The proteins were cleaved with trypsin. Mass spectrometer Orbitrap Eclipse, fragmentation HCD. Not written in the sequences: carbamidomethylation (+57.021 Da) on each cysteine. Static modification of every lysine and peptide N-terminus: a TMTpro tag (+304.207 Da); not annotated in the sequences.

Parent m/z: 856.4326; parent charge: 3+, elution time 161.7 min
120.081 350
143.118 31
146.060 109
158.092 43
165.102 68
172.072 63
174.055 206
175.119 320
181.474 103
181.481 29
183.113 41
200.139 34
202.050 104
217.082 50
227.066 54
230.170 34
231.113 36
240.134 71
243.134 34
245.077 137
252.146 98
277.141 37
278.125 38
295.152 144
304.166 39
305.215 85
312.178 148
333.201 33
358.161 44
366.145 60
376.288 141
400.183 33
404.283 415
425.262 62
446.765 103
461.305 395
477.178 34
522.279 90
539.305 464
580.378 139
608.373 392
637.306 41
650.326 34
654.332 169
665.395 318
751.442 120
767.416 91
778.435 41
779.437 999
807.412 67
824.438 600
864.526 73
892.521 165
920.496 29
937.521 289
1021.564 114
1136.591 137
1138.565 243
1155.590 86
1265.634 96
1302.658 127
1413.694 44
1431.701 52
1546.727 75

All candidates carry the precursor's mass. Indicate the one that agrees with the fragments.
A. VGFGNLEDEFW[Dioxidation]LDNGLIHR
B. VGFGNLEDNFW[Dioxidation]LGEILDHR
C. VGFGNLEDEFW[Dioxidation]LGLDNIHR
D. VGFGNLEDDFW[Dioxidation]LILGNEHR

C fits best.

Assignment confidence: 0.90
Marked peaks:
779.437  b5
824.438  y7
539.305  y4
404.283  b1
461.305  b2
608.373  b3
120.081  F immonium
175.119  y1
665.395  b4
937.521  y8
1138.565  y9-NH3
654.332  y5
892.521  b6
312.178  y2
295.152  y2-NH3
376.288  a1
580.378  a3
1136.591  b8
245.077  internal ED
1302.658  y10
751.442  a5
1021.564  b7
1265.634  b9
767.416  y6
522.279  y4-NH3
1155.590  y9
305.215  cleaved tag
1546.727  y12
864.526  a6
807.412  y7-NH3
172.072  internal GN
425.262  y3
366.145  internal FW[Dioxidation]
227.066  internal ED-H2O
1431.701  y11
217.082  internal ED-CO
1413.694  y11-H2O
358.161  internal LED
158.092  y1-NH3
637.306  y5-NH3
243.134  internal LE
400.183  internal GLDN
920.496  y8-NH3